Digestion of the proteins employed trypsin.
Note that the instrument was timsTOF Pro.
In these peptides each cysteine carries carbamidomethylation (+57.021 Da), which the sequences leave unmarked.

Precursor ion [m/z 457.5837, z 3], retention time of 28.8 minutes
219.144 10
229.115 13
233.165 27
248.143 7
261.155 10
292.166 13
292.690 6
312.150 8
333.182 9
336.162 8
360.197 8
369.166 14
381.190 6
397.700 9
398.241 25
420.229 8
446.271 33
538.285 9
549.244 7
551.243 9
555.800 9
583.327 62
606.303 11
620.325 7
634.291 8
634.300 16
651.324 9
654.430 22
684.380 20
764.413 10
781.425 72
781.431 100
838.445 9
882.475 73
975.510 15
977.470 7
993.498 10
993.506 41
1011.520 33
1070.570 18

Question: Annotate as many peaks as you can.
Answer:
* 333.182 = y3
* 446.271 = y4
* 583.327 = y5
* 292.166 = y5(2+)
* 684.380 = y6
* 781.431 = y7
* 882.475 = y8
* 1011.520 = y9
* 555.800 = y10(2+)
* 261.155 = b2
* 764.413 = y7-17
* 993.506 = y9-18
* 620.325 = y11-18(2+)
* 233.165 = a2
* 229.115 = internal VE

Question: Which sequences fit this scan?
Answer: LFVETPTHLSAR
Assignment confidence: 0.99